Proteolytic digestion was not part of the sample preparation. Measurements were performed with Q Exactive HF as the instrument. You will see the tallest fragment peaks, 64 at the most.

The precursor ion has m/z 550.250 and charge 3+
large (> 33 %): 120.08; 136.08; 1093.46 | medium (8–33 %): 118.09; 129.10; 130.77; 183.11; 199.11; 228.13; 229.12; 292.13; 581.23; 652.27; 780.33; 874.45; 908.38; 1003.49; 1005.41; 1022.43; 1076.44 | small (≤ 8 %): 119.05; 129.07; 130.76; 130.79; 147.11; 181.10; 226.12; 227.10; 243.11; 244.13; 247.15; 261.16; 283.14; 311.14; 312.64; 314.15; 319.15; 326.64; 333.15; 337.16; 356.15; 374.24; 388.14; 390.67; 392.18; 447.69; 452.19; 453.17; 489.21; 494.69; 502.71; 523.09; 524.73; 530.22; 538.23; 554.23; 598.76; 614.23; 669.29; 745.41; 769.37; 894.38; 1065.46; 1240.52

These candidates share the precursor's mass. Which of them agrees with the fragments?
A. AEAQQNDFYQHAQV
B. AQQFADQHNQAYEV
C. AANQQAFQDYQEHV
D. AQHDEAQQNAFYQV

Final answer: D, AQHDEAQQNAFYQV.

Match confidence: secure
Peak annotations: b10 at 1093.46, Imm-Y at 136.08, Imm-F at 120.08, b9 at 1022.43, b10-NH3 at 1076.44, b8 at 908.38, b7 at 780.33, y1 at 118.09, b6 at 652.27, y2-NH3 at 229.12, b9-NH3 at 1005.41, int. YQ at 292.13, b5 at 581.23, y2-H2O at 228.13, b11 at 1240.52, b7^2 at 390.67, int. NAF at 333.15, int. FY-CO at 283.14, y3-NH3 at 392.18, int. HDEA at 453.17, b10-H2O^2 at 538.23, int. QN at 243.11, int. QNA at 314.15, int. FY at 311.14, b4 at 452.19, b3-H2O at 319.15, b6^2 at 326.64, b3 at 337.16, b9-H2O^2 at 502.71